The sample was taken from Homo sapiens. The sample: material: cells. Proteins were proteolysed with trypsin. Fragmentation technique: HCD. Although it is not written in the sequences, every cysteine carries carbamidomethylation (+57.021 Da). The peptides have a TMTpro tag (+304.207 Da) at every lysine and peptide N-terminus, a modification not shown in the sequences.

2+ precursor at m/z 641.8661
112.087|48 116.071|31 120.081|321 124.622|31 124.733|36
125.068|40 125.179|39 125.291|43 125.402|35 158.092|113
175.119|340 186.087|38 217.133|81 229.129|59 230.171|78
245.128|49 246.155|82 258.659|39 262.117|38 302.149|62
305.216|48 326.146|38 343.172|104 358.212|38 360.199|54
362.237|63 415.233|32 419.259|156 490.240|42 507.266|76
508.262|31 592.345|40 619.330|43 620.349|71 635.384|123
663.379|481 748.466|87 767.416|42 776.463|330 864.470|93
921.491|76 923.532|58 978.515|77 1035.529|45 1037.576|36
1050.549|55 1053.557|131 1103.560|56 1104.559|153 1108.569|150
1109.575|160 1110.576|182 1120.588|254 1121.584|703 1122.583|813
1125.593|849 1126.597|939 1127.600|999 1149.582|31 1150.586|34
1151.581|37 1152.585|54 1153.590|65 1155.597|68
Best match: GGPFLFNAR [99%]
Modified residues: only the fixed ones; Theoretical neutral mass: 1281.7154 Da; Bonds covered: 8 of 8; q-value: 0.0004; Taxon: Homo sapiens; Residues the ladder does not order: none
What each peak is:
663.379 b4
175.119 y1
776.463 b5
120.081 immonium F
419.259 b2
635.384 a4
158.092 y1-NH3
343.172 y3-NH3
864.470 y7
748.466 a5
246.155 y2
921.491 y8
507.266 y4
620.349 y5
362.237 b1
302.149 internal-GPF
229.129 y2-NH3
923.532 b6
360.199 y3
112.087 immonium R-NH3
305.216 whole tag
490.240 y4-NH3
767.416 y6
358.212 internal-PFL
1037.576 b7
415.233 internal-GPFL